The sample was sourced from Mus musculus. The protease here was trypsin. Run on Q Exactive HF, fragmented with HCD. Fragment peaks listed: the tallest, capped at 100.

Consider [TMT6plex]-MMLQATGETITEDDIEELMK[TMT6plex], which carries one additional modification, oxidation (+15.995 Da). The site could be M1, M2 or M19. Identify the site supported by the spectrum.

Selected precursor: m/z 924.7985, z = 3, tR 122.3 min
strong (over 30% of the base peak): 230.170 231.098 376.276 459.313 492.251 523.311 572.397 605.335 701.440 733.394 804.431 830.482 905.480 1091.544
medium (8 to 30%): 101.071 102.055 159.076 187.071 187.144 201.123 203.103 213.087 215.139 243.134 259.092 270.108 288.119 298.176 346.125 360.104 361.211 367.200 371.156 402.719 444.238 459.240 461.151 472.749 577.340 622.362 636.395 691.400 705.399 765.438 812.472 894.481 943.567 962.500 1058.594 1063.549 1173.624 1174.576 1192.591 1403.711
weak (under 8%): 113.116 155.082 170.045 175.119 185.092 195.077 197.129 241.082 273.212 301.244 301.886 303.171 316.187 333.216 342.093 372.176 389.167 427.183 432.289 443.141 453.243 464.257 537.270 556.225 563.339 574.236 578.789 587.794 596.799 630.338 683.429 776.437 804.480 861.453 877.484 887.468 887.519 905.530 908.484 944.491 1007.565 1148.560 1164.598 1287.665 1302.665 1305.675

It is M19, and not M2, that fits b3 at 605.335, b4 at 733.394 and b5 at 804.431. There is a fit between b3 at 605.335, b4 at 733.394 and b5 at 804.431 and M19, and none between b3 at 605.335, b4 at 733.394 and b5 at 804.431 and M1. The peptide is [TMT6plex]-MMLQATGETITEDDIEELM[Oxidation]K[TMT6plex], with the modification on M19.

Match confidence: 99%
Peak identities: y1 (376.276), y2 (523.311), y3 (636.395), y4 (765.438), y5 (894.481), y6 (1007.565), b1 (361.211), b2 (492.251), b3 (605.335), b4 (733.394), b5 (804.431), b6 (905.480), b7 (962.500), b8 (1091.544), b9 (1192.591), b10 (1305.675), y2-CH4SO (459.313), y3-CH4SO (572.397), y4-CH4SO (701.440), y5-CH4SO (830.482), y6-CH4SO (943.567), y7-CH4SO (1058.594), y8-CH4SO (1173.624), y9-CH4SO (1302.665), y10-CH4SO (1403.711), b6-H2O (887.468), b7-H2O (944.491), b9-H2O (1174.576), b10-H2O (1287.665), a1 (333.216), a2 (464.257), a3 (577.340), a4 (705.399), a5 (776.437), a6 (877.484), a8 (1063.549), a9 (1164.598), TG internal (159.076), GE internal (187.071), TI-CO internal (187.144), TI-H2O internal (197.129), ET-CO internal (203.103), ET-H2O internal (213.087), TI internal (215.139), ET internal (231.098), EE-H2O internal (241.082), IE internal (243.134), EE internal (259.092), TGE-H2O internal (270.108), TGE internal (288.119), TIT-H2O internal (298.176), TIT internal (316.187), EDD-H2O internal (342.093), TED internal (346.125), EDD internal (360.104), IEE internal (372.176), TGET internal (389.167), TEDD internal (461.151), immonium Q (101.071), immonium E (102.055), cleaved tag (230.170)
Likely co-fragmented peptide: [TMT6plex]-GLYQLTINSVTTDDDAEYTVVAR, charge 3, m/z 925.14; its peaks: y1 (175.119), b3 (563.339), b4 (691.400), b5 (804.480), b6 (905.530), y8 (908.484)